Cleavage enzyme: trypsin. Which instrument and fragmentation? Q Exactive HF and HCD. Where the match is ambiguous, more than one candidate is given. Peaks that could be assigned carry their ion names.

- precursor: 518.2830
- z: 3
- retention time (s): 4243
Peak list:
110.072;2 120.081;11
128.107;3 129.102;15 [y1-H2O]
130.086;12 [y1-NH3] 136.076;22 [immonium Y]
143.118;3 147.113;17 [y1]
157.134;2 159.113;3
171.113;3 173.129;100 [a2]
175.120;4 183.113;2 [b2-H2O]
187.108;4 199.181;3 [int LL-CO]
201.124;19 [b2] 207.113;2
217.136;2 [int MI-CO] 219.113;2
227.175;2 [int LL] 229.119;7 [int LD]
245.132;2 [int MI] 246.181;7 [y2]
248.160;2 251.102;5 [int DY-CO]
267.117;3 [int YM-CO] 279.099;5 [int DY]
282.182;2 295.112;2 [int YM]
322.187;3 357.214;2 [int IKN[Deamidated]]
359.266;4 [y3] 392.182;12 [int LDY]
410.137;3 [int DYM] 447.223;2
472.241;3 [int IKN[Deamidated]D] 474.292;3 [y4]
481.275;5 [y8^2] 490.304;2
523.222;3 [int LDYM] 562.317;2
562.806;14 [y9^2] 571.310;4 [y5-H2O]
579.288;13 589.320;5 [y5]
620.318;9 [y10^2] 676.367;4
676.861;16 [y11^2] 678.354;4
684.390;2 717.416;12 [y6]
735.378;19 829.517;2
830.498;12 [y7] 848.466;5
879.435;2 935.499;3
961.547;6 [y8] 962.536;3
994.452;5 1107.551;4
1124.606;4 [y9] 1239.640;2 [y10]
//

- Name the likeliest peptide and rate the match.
  SLLDYMIKN[Deamidated]DIVK
Chance of being right: 99%
Other possibilities: -

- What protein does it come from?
  Small ribosomal subunit protein uS15 (rpsO, A0A1H4JEU9, Maribacter dokdonensis), residues 65 to 77.

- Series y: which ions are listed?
  y1, y2, y3, y4, y5, y6, y7, y8, y9, y10 and y11.

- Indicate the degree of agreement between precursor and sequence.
  The m/z should be 518.2812 in theory, so the error is +3.4 ppm.